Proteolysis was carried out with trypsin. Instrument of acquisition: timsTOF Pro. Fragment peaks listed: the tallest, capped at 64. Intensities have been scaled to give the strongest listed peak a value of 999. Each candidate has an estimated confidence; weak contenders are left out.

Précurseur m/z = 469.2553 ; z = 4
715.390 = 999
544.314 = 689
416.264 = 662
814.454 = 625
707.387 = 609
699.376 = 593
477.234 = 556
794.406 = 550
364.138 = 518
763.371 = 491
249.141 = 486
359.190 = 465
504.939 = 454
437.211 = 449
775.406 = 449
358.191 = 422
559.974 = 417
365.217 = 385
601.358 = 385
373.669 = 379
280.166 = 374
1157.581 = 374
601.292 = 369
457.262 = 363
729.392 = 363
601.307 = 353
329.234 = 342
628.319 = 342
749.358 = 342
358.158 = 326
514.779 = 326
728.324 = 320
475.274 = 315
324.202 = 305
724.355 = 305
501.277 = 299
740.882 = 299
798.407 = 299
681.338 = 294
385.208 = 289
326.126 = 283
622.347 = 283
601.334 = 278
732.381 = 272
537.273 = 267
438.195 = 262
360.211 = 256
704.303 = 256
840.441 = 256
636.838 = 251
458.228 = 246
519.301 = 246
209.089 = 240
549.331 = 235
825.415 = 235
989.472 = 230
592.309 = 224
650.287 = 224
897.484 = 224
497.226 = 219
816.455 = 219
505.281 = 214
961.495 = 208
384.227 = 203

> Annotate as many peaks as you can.
601.334 [y5], 715.390 [y6], 358.191 [y6 2+], 814.454 [y7], 457.262 [y8 2+], 514.779 [y9 2+], 1157.581 [y10], 504.939 [y13 3+], 592.309 [y15 3+], 961.495 [b8], 798.407 [b14-NH3 2+]

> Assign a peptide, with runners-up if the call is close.
#1 VVYNKIEDVVNNKPSR | good

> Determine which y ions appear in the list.
y5, y6, y7, y8, y9, y10, y13 and y15.

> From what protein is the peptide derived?
Uncharacterized protein (Fjoh_0657, A5FM81), residues 74 to 89.

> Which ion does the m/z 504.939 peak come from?
That's y13 3+ at m/z 504.939, in other words the last 13 residues (NKIEDVVNNKPSR), charge 3+.